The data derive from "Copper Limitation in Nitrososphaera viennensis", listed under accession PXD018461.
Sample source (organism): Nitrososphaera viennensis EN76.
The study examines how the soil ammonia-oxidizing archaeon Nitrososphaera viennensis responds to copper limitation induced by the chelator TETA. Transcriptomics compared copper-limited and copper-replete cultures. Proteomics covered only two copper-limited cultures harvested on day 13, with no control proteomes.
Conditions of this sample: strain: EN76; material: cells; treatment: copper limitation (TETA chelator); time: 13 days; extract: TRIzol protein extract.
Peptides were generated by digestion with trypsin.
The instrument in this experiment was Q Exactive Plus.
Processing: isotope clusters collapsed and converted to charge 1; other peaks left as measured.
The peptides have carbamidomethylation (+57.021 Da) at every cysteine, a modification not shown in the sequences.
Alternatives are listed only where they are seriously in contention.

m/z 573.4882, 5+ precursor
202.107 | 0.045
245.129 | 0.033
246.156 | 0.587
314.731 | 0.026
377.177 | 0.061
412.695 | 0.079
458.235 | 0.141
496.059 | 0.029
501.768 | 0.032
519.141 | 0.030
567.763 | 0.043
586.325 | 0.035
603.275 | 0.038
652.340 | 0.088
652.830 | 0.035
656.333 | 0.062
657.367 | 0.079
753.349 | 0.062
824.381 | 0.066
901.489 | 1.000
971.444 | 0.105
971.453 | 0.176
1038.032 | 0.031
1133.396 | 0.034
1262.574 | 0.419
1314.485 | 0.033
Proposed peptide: HRICADAFYAGLNAMGLTPFAKPDAR [0.99]
PTMs: only the fixed ones
Formula: C127H195N37O35S2
Monoisotopic mass: 2862.4058 Da
Precursor error: -0.4 ppm
Matched intensity: 87%
Bond coverage: 13 of 25
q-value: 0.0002
Taxon: Nitrososphaera viennensis
Precursor neutral mass: 2862.405 Da
Order not shown by the fragments: H1-D6, L12-A14, M15-L17, P19-F20, P23-D24, A25-R26
Annotation: int(PF) at 245.129 | y2 at 246.156 | b6++ at 377.177 | b7++ at 412.695 | y4 at 458.235 | y9++ at 501.768 | b9++ at 567.763 | y5 at 586.325 | b10++ at 603.275 | y12++ at 652.340 | y6 at 657.367 | b6 at 753.349 | b7 at 824.381 | y8 at 901.489 | b8 at 971.453 | b11 at 1262.574